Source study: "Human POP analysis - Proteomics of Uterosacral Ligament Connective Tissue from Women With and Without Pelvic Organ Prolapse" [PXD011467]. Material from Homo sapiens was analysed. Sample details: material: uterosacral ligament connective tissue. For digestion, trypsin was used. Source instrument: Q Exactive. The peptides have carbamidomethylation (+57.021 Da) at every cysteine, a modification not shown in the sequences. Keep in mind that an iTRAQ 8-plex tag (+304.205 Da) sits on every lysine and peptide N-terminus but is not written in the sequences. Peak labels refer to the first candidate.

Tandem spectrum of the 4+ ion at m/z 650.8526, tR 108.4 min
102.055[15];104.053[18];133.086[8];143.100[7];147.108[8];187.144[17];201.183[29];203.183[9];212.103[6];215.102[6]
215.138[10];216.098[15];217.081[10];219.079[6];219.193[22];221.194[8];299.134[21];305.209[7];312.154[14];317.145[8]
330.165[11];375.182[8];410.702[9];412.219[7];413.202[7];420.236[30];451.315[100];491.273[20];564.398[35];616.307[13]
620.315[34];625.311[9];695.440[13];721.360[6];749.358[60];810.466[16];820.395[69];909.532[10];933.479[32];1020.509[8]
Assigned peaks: 451.315 = y1 | 820.395 = b5 | 749.358 = b4 | 564.398 = y2 | 620.315 = b3 | 933.479 = b6 | 420.236 = b1 | 299.134 = int SQT-H2O | 491.273 = b2 | 104.053 = immonium M | 187.144 = int TI-CO | 810.466 = y4 | 102.055 = immonium E | 216.098 = int SQ | 312.154 = int TID-H2O | 695.440 = y3 | 330.165 = int TID | 217.081 = int DT | 909.532 = y5 | 215.138 = int TI | 317.145 = int SQT | 1020.509 = b7 | 305.209 = tag ion | 721.360 = a4 | 215.102 = int VD
Putative IDs:
  DAEEAISQTIDTIVDMIK (confidence 99%)
Modifications: only the fixed ones
Elemental formula: C98[13C]14H190N26[15N]2O39S
Share of listed intensity explained: 79%
Bond coverage: 12 of 17
Protein match: Collagen alpha-1(VI) chain (COL6A1, P12109)
Residues: 223-240
Protein's organism: Homo sapiens
Observed mass: 2599.381 Da
Order taken from the database: Q8-I13